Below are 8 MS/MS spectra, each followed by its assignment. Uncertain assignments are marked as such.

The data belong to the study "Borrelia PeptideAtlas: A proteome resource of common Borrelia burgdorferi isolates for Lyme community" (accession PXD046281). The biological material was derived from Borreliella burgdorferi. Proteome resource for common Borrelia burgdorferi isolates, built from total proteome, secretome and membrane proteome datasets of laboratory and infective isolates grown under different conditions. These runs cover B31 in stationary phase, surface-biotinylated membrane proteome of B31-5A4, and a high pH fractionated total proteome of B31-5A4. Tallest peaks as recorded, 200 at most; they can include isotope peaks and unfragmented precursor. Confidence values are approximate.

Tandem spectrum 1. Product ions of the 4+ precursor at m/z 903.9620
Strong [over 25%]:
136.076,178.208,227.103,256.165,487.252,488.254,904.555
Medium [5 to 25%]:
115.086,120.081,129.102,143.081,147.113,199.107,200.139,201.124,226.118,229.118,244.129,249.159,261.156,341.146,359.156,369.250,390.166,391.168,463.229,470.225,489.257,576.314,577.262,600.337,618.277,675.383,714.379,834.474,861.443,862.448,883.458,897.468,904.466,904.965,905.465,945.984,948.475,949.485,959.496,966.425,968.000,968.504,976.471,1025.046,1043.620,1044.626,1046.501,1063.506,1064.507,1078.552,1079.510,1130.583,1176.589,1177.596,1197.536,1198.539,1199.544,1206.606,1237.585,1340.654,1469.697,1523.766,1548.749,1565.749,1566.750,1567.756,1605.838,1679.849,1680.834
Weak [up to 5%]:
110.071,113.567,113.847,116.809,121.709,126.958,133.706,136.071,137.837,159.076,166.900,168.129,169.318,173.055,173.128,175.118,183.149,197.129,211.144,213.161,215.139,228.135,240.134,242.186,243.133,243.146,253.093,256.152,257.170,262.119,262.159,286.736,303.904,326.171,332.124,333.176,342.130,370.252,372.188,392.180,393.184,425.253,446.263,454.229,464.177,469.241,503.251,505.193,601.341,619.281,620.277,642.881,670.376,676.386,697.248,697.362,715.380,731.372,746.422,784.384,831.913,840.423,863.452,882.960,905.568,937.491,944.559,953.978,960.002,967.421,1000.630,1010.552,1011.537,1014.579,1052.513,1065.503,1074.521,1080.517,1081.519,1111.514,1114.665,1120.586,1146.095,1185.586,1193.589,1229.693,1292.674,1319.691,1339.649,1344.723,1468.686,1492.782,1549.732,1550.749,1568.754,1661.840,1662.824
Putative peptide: no reliable match

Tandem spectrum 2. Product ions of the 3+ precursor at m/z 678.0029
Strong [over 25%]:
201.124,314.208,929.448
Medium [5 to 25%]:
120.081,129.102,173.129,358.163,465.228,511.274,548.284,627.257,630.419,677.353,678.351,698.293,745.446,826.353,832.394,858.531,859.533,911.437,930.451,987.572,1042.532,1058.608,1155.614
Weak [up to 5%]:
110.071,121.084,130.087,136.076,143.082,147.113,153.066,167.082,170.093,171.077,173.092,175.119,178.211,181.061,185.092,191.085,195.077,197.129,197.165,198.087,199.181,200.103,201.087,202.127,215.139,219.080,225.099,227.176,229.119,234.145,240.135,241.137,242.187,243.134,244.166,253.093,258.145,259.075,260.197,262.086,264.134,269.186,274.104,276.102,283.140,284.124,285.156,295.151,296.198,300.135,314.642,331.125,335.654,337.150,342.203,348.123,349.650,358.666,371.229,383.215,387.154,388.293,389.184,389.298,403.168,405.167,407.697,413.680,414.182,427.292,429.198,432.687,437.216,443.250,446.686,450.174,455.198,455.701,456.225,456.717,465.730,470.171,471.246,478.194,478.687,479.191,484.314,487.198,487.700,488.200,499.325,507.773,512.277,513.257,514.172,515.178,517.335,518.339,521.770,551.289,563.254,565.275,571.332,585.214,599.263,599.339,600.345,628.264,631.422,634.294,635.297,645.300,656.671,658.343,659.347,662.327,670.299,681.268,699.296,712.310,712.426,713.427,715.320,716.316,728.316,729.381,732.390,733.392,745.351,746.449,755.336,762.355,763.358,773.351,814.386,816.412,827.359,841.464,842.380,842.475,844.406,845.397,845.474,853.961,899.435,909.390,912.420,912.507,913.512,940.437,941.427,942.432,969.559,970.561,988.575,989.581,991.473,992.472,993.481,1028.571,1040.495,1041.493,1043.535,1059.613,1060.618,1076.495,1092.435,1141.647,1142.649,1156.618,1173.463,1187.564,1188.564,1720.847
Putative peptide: NM(+15.99)HDLAQM(+15.99)AEIDLEKIK isolated at M+1 (firm)
Fragment assignments:
- y1-H2O+, 129.10
- y7+, 858.53
- y6+, 745.45
- b6+, 698.29
- b7+, 826.35
- y9+, 1058.61
- b5+, 627.26
- y5+, 630.42
- y8+, 987.57
- int. EID, 358.16
- y7+ 13C, 859.53
- b7+ 13C, 827.36
- y9+ 13C, 1059.61
- y3+, 388.29
- b4+, 514.17
- b8++, 487.20
- y4+, 517.34
- b6+ 13C, 699.30
- y1+, 147.11
- b7++, 413.68
- y8+ 13C, 988.58
- y6+ 13C, 746.45
- y2+, 260.20
- immonium H, 110.07
- b6-CH4SO+, 634.29
- b5+ 13C, 628.26
- y1-NH3+, 130.09
- b7-CH4SO+, 762.36
- y10-CH4SO+, 1141.65
- int. EIDL, 471.25
- b6++, 349.65
- int. LEK, 371.23
- a6+, 670.30
- b7++ 13C, 414.18
- a5+, 599.26
- b2+, 262.09
- y8-H2O+, 969.56
- b8-NH3++, 478.69
- b8++ 13C, 487.70
- b4-CH4SO+, 450.17
- y5+ 13C, 631.42
- int. M(+15.99)AE, 348.12
- b7-NH3++, 405.17
- y10-CH4SO+ 13C, 1142.65
- b8-CH4SO+, 909.39
- y4-H2O+, 499.33
- b10+, 1173.46
- y9+ 13C2, 1060.62
- y8-H2O+ 13C, 970.56
- y2-H2O+, 242.19
- b6-NH3+, 681.27
- int. HDLA, 437.22
- b6-CH4SO+ 13C, 635.30
- b8-NH3++ 13C, 479.19
- b8++ 13C2, 488.20
- int. AEID, 429.20
- int. IDL, 342.20
- y8+ 13C2, 989.58
- b5-CH4SO+, 563.25
- b2-CH4SO+, 198.09
- b8-H2O++, 478.19
- y3+ 13C, 389.30
- y4+ 13C, 518.34
- b7-CH4SO+ 13C, 763.36
- b4+ 13C, 515.18
- int. LEKI, 484.31

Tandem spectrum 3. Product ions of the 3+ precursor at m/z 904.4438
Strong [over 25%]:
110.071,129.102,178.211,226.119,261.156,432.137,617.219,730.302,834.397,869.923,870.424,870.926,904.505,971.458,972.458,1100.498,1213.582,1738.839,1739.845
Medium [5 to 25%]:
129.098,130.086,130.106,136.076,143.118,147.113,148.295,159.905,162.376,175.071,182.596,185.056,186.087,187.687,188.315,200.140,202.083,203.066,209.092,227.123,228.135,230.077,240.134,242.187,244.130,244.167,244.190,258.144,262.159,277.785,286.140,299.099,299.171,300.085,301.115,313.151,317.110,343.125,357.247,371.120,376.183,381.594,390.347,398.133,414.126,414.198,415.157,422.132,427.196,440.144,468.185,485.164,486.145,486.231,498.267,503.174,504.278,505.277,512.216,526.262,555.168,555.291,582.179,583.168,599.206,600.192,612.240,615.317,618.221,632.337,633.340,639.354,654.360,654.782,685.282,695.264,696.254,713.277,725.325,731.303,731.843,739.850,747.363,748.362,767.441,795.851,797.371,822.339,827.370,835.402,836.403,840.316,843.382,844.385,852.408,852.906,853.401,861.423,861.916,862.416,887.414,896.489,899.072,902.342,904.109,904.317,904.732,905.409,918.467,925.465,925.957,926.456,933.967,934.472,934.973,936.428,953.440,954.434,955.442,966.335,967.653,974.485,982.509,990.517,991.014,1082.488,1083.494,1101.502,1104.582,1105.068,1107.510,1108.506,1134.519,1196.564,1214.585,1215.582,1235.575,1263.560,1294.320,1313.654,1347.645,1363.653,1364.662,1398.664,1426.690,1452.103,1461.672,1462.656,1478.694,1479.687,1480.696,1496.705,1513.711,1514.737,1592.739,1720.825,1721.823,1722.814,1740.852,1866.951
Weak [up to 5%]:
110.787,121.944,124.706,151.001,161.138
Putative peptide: DSNN(+0.98)ANILKPQSNVLEHSDQKDNK isolated at M+2 (good)
Fragment assignments:
- y1-H2O+, 129.10
- y2+, 261.16
- b7+, 730.30
- immonium H, 110.07
- y7+, 834.40
- y9+, 1100.50
- int. PQ, 226.12
- b4+, 432.14
- b6+, 617.22
- y10+, 1213.58
- b16-NH3++ 13C, 861.92
- y5+, 632.34
- y10+ 13C, 1214.59
- int. LK, 242.19
- y1+, 147.11
- y16++ 13C, 934.47
- b6-NH3+, 600.19
- int. NI, 228.14
- int. NN(+0.98), 230.08
- int. PQSN, 427.20
- b16-NH3++, 861.42
- b5+, 503.17
- b7-NH3+, 713.28
- int. NI-CO, 200.14
- y16++ 13C2, 934.97
- y3+, 376.18
- int. NN(+0.98)A, 301.12
- y7+ 13C, 835.40
- y9-H2O+, 1082.49
- b4-H2O+, 414.13
- int. ANI, 299.17
- y6+, 747.36
- y9-H2O+ 13C, 1083.49
- a2+, 175.07
- y17++ 13C, 991.01
- int. AN, 186.09
- b2+, 203.07
- int. PQS, 313.15
- y16++, 933.97
- y13+, 1513.71
- b3-H2O+, 299.10
- b6+ 13C, 618.22
- b16-NH3+ 13C, 1722.81
- b16-NH3++ 13C2, 862.42
- y1-NH3+, 130.09
- b3+, 317.11
- y5+ 13C, 633.34
- b16-NH3+, 1721.82
- y16-NH3++ 13C, 925.96
- y4+, 504.28
- b7+ 13C, 731.30
- b8+, 843.38
- b10-NH3++, 526.26
- int. SN, 202.08
- b5-H2O+, 485.16
- y13+ 13C, 1514.74
- y9+ 13C, 1101.50
- y10+ 13C2, 1215.58
- y5-NH3+, 615.32
- y17++, 990.52
- y16+, 1866.95
- int. QKDN, 486.23
- int. HSDQ, 468.19
- int. NN(+0.98)AN, 415.16
- b8+ 13C, 844.39
- y16-NH3++ 13C2, 926.46
- int. N(+0.98)ANI, 414.20
- y2+ 13C, 262.16
- y6+ 13C, 748.36
- y2-NH3+, 244.13
- y16-NH3++, 925.47
- b2-H2O+, 185.06
- b3-NH3+, 300.09
- y12+, 1426.69
- y4+ 13C, 505.28
- int. PQ 13C, 227.12
- b6-H2O+, 599.21
- b5-NH3+, 486.15
- y7+ 13C2, 836.40
- int. PQSNVL, 639.35
- y1-H2O+ 13C, 130.11

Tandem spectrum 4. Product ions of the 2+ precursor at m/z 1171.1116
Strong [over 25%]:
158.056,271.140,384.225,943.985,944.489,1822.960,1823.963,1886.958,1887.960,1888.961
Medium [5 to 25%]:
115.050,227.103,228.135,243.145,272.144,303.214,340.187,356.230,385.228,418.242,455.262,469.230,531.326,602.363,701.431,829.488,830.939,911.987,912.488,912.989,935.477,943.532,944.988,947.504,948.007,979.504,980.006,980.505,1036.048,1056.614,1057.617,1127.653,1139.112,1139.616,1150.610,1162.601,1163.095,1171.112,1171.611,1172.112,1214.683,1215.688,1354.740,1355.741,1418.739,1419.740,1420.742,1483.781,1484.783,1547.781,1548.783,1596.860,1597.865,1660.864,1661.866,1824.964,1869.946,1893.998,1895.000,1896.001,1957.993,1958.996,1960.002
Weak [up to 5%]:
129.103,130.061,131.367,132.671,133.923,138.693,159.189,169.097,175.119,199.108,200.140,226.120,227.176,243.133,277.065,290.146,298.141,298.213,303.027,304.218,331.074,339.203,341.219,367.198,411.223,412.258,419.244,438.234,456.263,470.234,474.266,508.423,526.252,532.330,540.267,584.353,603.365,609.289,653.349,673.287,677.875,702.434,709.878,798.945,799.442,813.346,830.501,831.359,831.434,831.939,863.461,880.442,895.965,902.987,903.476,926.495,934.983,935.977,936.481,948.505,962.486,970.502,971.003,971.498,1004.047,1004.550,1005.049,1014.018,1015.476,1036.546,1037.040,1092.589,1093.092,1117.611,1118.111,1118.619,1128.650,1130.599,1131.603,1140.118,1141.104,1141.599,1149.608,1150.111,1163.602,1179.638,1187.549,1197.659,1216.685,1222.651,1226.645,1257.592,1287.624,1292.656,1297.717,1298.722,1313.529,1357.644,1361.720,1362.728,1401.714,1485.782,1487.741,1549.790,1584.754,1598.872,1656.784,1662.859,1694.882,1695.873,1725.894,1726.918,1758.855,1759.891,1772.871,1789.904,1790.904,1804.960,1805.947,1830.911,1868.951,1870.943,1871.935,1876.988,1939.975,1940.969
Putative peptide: (+42.01)-N(+0.98)IIAPELEGM(+15.99)SALNQVAIDRK (firm)
Fragment assignments:
- y17+, 1886.96
- y17+ 13C, 1887.96
- y17-CH4SO+, 1822.96
- y17-CH4SO+ 13C, 1823.96
- y17++ 13C, 944.49
- y17++, 943.99
- y17+ 13C2, 1888.96
- y18+, 1957.99
- y13+, 1418.74
- y18+ 13C, 1959.00
- int. LNQV, 455.26
- y2+, 303.21
- y18-CH4SO+, 1894.00
- y18++, 979.50
- y17-CH4SO++, 911.99
- y18++ 13C, 980.01
- y13-CH4SO+, 1354.74
- y17-CH4SO+ 13C2, 1824.96
- y18-CH4SO+ 13C, 1895.00
- y5+, 602.36
- prec++ 13C, 1171.61
- y11+, 1214.68
- y17++ 13C2, 944.99
- prec++, 1171.11
- y17-CH4SO++ 13C, 912.49
- prec++ 13C2, 1172.11
- y13+ 13C, 1419.74
- y14+, 1547.78
- y14-CH4SO+, 1483.78
- y18-CH4SO++, 947.50
- y8+, 943.53
- y13-CH4SO+ 13C, 1355.74
- int. PELE, 469.23
- y9+, 1056.61
- y14+ 13C, 1548.78
- y18+ 13C2, 1960.00
- y18-CH4SO++ 13C, 948.01
- y10+, 1127.65
- y3+, 418.24
- y18-CH4SO+ 13C2, 1896.00
- int. PE, 227.10
- y14-CH4SO+ 13C, 1484.78
- y17-CH4SO++ 13C2, 912.99
- prec-CH4SO++ 13C, 1139.62
- y6+, 701.43
- y17-NH3+, 1869.95
- y15++, 830.94
- prec-CH4SO++, 1139.11
- y4+, 531.33
- y7+, 829.49
- prec-NH3++, 1162.60
- y11+ 13C, 1215.69
- y13+ 13C2, 1420.74
- int. PEL, 340.19
- int. LN, 228.14
- y9+ 13C, 1057.62
- y15-CH4SO+ 13C, 1597.87
- y19++, 1036.05
- y17-NH3++, 935.48
- y15-CH4SO+, 1596.86
- y18++ 13C2, 980.51
- prec-NH3++ 13C, 1163.10
- y15+ 13C, 1661.87
- y15+, 1660.86
- y17-NH3+ 13C, 1870.94
- y17-H2O+, 1868.95
- int. AIDR, 456.26
- prec-CH4SO++ 13C2, 1140.12
- int. APE, 298.14
- y12+, 1361.72
- prec-NH3++ 13C2, 1163.60
- y12-CH4SO+, 1297.72
- y16+ 13C, 1790.90
- y5+ 13C, 603.37
- y20++ 13C, 1093.09
- int. PELEGM(+15.99), 673.29
- y10+ 13C, 1128.65
- y17-H2O++, 934.98
- y19++ 13C, 1036.55
- y16+, 1789.90
- y17-NH3++ 13C, 935.98
- y12+ 13C, 1362.73
- y13++, 709.88
- y19-CH4SO++, 1004.05
- int. IIA, 298.21
- y18-H2O++ 13C2, 971.50
- y18-NH3+, 1940.97
- int. IAPE, 411.22
- y16-CH4SO+, 1725.89
- y15+ 13C2, 1662.86
- y20++, 1092.59
- y16-CH4SO+ 13C, 1726.92
- y11+ 13C2, 1216.69
- y18-H2O++, 970.50
- y18-CH4SO++ 13C2, 948.51
- y14+ 13C2, 1549.79
- y15-CH4SO++, 798.95
- y12-CH4SO+ 13C, 1298.72
- y18-H2O++ 13C, 971.00
- int. QVAI, 412.26
- y8-NH3+, 926.50
- y15-CH4SO++ 13C, 799.44
- y19-CH4SO++ 13C, 1004.55
- int. LN-CO, 200.14
- y14-CH4SO+ 13C2, 1485.78
- y17-NH3+ 13C2, 1871.94
- y15++ 13C2, 831.94
- int. PE-CO, 199.11
- y18-H2O+, 1939.98
- y19-CH4SO++ 13C2, 1005.05
- y11-NH3+, 1197.66
- y6+ 13C, 702.43
- y13-NH3+, 1401.71
- y16-NH3+, 1772.87
- y2+ 13C, 304.22
- y19++ 13C2, 1037.04
- y4+ 13C, 532.33
- y7+ 13C, 830.50
- y15++ 13C, 831.43
- int. II, 227.18
- y15-CH4SO+ 13C2, 1598.87
- y13-CH4SO++, 677.88
- y17-NH3++ 13C2, 936.48
- y3+ 13C, 419.24
- int. PELE 13C, 470.23
- int. PELEG, 526.25
- a2+, 243.13
- y5-H2O+, 584.35
- int. AP, 169.10
- b9-H2O+, 962.49
- y1-H2O+, 129.10

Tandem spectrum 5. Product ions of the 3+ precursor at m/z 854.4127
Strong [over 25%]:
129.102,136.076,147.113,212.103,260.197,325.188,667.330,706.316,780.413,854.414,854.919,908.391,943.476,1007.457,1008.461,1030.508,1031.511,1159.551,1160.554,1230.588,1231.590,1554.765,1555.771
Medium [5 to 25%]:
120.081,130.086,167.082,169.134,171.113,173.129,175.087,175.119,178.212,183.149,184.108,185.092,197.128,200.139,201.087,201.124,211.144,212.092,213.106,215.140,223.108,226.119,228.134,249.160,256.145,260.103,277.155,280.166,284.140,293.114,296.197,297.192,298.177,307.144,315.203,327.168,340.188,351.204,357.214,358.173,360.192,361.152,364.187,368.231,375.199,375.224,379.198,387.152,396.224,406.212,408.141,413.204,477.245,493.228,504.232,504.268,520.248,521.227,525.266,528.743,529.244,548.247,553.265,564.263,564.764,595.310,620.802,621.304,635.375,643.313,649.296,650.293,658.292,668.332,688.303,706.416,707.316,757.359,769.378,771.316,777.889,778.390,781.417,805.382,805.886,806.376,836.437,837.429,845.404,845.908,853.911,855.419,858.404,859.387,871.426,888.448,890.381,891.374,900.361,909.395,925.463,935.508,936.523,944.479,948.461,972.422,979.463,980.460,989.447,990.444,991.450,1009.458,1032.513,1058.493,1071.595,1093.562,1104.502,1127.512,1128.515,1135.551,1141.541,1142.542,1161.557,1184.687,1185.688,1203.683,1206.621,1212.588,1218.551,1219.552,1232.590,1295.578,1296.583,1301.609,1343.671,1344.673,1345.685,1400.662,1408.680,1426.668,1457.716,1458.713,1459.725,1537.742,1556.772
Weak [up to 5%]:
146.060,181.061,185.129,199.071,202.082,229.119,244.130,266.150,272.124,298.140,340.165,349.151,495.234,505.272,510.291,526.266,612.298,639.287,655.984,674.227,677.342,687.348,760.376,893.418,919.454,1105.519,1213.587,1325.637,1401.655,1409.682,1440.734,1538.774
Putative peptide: unidentified

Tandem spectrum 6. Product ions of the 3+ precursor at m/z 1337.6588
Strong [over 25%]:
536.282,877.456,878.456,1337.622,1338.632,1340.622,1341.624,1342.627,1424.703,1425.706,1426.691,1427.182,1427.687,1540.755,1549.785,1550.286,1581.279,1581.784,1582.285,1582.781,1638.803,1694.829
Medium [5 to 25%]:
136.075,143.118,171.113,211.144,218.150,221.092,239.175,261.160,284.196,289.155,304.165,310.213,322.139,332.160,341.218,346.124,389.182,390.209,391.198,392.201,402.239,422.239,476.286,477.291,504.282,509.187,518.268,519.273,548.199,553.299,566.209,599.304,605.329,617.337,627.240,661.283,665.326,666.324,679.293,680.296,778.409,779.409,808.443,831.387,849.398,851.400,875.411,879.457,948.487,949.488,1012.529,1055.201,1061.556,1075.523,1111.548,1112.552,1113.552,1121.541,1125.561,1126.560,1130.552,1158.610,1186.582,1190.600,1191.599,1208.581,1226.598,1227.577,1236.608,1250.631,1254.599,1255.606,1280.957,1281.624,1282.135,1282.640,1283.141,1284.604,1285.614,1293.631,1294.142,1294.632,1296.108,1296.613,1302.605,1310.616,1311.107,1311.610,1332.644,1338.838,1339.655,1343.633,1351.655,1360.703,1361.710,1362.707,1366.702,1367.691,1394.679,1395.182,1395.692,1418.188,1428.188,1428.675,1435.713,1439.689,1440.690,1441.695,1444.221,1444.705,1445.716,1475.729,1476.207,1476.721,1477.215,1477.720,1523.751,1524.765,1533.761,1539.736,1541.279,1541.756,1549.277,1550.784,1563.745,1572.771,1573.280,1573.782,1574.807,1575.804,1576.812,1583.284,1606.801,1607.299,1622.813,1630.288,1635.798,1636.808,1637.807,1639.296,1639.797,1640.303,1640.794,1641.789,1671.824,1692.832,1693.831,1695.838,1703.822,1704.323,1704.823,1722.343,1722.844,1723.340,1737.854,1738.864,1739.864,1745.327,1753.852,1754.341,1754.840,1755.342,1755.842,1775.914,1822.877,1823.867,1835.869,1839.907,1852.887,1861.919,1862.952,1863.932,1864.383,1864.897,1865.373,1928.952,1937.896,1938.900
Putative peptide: unknown

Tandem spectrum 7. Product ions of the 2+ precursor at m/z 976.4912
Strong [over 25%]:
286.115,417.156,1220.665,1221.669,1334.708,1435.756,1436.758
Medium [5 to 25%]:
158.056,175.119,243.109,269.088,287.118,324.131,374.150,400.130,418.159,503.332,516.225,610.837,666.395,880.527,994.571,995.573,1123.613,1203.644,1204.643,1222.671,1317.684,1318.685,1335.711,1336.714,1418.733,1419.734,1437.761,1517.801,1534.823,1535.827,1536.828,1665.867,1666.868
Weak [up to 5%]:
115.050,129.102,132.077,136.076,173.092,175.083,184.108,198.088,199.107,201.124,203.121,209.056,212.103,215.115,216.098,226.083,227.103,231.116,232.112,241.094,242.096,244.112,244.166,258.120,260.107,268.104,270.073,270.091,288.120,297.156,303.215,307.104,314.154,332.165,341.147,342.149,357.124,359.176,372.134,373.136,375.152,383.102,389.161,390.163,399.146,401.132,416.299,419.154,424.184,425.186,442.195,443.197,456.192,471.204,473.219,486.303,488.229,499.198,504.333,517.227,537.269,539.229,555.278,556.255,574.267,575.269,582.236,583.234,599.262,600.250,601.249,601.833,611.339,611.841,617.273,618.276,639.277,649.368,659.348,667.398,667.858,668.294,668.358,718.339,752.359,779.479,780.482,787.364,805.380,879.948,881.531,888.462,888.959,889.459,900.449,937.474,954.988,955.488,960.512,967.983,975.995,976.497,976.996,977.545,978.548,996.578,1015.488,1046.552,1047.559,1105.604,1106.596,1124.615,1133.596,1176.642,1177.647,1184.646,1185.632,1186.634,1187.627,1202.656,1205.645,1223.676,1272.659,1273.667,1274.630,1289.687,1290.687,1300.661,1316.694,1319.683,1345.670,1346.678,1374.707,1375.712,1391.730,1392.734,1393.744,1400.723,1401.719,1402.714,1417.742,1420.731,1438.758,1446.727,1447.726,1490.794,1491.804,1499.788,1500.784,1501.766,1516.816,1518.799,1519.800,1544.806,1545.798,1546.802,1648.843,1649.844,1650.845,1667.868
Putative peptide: none found

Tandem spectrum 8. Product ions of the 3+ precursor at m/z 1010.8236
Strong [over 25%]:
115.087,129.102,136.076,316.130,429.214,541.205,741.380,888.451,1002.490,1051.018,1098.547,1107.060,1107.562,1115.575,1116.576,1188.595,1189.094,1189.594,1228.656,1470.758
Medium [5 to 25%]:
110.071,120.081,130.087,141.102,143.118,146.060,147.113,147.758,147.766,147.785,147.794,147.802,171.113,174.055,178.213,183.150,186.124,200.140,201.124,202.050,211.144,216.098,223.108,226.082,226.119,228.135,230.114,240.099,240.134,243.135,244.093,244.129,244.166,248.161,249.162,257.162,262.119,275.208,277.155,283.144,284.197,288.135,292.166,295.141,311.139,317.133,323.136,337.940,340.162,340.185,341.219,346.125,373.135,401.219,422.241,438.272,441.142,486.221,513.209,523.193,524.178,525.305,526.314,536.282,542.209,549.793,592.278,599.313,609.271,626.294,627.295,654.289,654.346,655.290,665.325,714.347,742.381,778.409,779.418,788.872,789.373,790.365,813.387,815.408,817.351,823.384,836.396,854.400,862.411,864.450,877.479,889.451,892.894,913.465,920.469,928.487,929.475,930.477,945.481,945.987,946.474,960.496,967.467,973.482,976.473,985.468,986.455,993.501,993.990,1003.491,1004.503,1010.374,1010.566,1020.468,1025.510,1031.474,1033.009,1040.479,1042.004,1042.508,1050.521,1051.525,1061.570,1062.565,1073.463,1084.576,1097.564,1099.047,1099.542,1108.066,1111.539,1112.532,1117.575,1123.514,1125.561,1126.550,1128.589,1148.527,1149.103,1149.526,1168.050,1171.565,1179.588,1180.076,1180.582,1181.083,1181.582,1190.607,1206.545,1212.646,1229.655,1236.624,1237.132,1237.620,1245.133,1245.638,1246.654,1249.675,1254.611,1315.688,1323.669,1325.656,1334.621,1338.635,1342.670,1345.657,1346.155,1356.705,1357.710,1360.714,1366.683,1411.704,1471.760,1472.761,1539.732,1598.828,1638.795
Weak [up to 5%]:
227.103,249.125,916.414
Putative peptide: QNPW(+15.99)IYLNEEEKNQILNFSESYKK (good)
Fragment assignments:
- y1-H2O+, 129.10
- y9+, 1115.58
- b19++, 1189.09
- y8+, 1002.49
- b19++ 13C, 1189.59
- y9+ 13C, 1116.58
- y19++, 1188.60
- immonium Y, 136.08
- y10+, 1228.66
- y9-NH3+, 1098.55
- y6+, 741.38
- y7+, 888.45
- y18++ 13C, 1107.56
- y12+, 1470.76
- y17++ 13C, 1051.02
- y18++, 1107.06
- y4+, 525.31
- b19-H2O++ 13C, 1180.58
- y12+ 13C, 1471.76
- b19-H2O++, 1180.08
- y17++, 1050.52
- y8+ 13C, 1003.49
- b3+, 340.16
- y20++, 1245.13
- y10+ 13C, 1229.66
- y8-NH3+, 985.47
- y11+, 1356.71
- immonium F, 120.08
- y17-NH3++ 13C, 1042.51
- b3-NH3+, 323.14
- y17-NH3++, 1042.00
- y20-NH3++, 1236.62
- y1+, 147.11
- b19-H2O++ 13C2, 1181.08
- y20++ 13C, 1245.64
- b7-H2O+, 913.47
- y2+, 275.21
- y14++, 864.45
- y17++ 13C2, 1051.53
- y5+, 654.35
- y9+ 13C2, 1117.58
- y11+ 13C, 1357.71
- b2-NH3+, 226.08
- int. NE, 244.09
- y3+, 438.27
- y12+ 13C2, 1472.76
- y7+ 13C, 889.45
- y1-NH3+, 130.09
- y18++ 13C2, 1108.07
- int. NE-CO, 216.10
- y6+ 13C, 742.38
- y16++ 13C, 993.99
- y8+ 13C2, 1004.50
- int. IY-CO, 249.16
- int. NF, 262.12
- y9-NH3+ 13C, 1099.54
- y19-H2O++, 1179.59
- int. NEE, 373.14
- y16++, 993.50
- b19-H2O++ 13C3, 1181.58
- y20-NH3++ 13C, 1237.13
- y8-NH3+ 13C, 986.46
- int. LN, 228.14
- y20-NH3++ 13C2, 1237.62
- y15-NH3++, 920.47
- int. LN-CO, 200.14
- y4+ 13C, 526.31
- int. LNEE, 486.22
- y9-H2O+, 1097.56
- int. ILN, 341.22
- int. YK, 292.17
- int. IY, 277.16